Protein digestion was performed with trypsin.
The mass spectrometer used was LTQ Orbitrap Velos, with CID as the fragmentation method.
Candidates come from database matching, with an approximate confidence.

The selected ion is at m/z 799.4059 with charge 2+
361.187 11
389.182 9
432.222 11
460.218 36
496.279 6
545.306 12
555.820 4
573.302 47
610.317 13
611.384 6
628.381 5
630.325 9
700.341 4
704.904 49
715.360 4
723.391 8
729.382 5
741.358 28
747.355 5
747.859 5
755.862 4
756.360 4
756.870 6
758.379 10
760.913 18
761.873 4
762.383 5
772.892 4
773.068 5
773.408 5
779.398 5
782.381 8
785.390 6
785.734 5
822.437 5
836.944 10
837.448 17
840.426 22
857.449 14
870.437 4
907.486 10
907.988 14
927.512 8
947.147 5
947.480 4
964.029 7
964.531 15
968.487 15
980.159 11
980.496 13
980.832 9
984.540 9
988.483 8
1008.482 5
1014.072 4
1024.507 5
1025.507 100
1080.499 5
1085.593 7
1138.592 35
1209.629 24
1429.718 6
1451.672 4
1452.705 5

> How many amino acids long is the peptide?
Its length is 15 residues.

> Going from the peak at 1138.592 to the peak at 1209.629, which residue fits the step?
With a residue mass of 71.037, alanine (A) matches the gap of 71.037.

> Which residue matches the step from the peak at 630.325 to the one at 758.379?
The step is 128.054; glutamine (Q) has residue mass 128.059 and matches it.

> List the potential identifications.
PAGYAIGQVMNSYVK
Certainty: 0.99

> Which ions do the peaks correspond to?
361.187  a4
389.182  b4
432.222  a5
460.218  b5
496.279  y4
545.306  a6
573.302  b6
610.317  y5
630.325  b7
715.360  y13^2+
741.358  y6
758.379  b8
840.426  y7
857.449  b9
968.487  y8
988.483  b10
1008.482  y9-NH3
1025.507  y9
1138.592  y10
1209.629  y11
1429.718  y13